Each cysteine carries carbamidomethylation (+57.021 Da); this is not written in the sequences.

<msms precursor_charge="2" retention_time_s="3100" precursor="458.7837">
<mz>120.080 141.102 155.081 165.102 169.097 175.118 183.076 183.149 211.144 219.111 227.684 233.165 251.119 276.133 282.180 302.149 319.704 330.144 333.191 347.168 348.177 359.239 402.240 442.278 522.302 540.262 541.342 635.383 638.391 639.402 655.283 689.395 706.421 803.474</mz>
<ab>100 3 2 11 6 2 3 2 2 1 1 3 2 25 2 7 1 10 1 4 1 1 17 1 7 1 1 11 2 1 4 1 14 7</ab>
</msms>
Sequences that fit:
1. LPALYLAR, probability 99%
Calculated mass: 915.5542 Da
Explained intensity: 26%
Bonds covered: 6 of 7
Source protein: Transmembrane protein 102 (TMEM102, Q8N9M5)
Location: 419-426
Species: Homo sapiens
Measured neutral mass: 915.553 Da
Order taken from the database: L6-A7
Ions assigned:
402.24 → y7^2+
706.42 → y6
635.38 → y5
803.47 → y7
522.30 → y4
282.18 → b3
175.12 → y1
211.14 → b2
183.15 → a2
689.40 → y6-NH3
359.24 → y3

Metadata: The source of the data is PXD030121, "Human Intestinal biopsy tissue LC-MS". The sample derives from Homo sapiens. Conditions of this sample: material: colon biopsy tissue; clinical group: severe ulcerative colitis; treatment: none (no infliximab history). enzyme=trypsin. Instrument: Orbitrap Exploris 480; fragmentation: HCD.